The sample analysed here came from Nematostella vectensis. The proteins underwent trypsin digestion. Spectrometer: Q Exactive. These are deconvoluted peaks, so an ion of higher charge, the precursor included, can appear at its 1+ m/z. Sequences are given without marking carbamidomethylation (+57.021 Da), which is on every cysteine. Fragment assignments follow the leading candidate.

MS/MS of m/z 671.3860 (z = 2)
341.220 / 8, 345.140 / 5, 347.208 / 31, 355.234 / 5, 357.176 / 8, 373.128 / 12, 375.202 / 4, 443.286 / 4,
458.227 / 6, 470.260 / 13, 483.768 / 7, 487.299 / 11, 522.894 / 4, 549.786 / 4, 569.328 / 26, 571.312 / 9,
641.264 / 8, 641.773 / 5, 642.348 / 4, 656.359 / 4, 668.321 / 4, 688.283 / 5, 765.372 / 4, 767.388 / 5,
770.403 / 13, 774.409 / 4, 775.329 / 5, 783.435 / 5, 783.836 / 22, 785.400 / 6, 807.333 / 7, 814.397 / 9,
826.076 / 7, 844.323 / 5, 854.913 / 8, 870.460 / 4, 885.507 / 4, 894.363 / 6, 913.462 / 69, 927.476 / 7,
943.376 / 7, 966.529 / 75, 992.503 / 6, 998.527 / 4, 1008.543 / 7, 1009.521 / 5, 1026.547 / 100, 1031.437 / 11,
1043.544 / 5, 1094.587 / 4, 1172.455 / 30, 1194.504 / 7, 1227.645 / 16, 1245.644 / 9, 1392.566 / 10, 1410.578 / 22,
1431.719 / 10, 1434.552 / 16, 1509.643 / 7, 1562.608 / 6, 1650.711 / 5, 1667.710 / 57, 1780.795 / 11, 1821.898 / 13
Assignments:
341.220 b3
345.140 internal SEQ
355.234 internal QLI
357.176 internal VQE
458.227 internal SEQL
470.260 b4
569.328 b5
656.359 b6
767.388 b7-H2O
785.400 b7
913.462 b8
1008.543 b9-H2O
1009.521 b9-NH3
1026.547 b9
Ranked matches:
1. IVQEVSEQLIAL: 99%
Formula: C60H104N14O20 | Explained intensity: 33% | Protein match: Vitellogenin (NEMVEDRAFT_v1g205229, A7S177) | Location: 859-870 | Protein's organism: Nematostella vectensis | Neutral mass: 1340.757 Da | Order not shown by the fragments: I1-Q3, I10-L12